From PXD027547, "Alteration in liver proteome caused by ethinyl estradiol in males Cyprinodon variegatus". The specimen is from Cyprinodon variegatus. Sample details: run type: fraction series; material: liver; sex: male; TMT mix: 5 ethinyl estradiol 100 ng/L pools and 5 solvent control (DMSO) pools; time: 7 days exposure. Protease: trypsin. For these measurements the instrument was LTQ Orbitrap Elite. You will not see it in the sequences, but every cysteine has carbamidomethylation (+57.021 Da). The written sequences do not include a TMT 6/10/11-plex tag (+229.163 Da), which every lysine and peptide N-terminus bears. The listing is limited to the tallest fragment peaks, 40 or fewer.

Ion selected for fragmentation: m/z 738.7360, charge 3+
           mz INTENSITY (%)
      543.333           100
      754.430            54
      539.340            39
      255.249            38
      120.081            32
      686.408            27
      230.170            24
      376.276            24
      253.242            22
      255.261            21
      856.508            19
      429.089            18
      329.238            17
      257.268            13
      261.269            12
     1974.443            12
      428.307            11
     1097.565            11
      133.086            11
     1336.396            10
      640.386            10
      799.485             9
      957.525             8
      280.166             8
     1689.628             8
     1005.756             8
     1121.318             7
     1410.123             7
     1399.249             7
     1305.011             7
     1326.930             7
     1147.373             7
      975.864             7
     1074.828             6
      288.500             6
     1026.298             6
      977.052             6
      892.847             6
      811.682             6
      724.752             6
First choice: VVDPNLDDNFGLFYK
ID confidence: 99%
Molecular formula: C98[13C]8H158N20[15N]2O29 | Error: +4.0 ppm | Bond coverage: 11 of 14 | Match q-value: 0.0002 | Source protein: Scavenger receptor class B, member 2c (A0A3Q2CKP0) | Species: Cyprinodon variegatus | Precursor neutral mass: 2213.186 Da
Fragment ions: 376.276 -> y1, 539.340 -> y2, 686.408 -> y3, 799.485 -> y4, 856.508 -> y5, 329.238 -> b1, 428.307 -> b2, 543.333 -> b3, 640.386 -> b4, 754.430 -> b5, 1097.565 -> b8, 120.081 -> imm F, 230.170 -> intact tag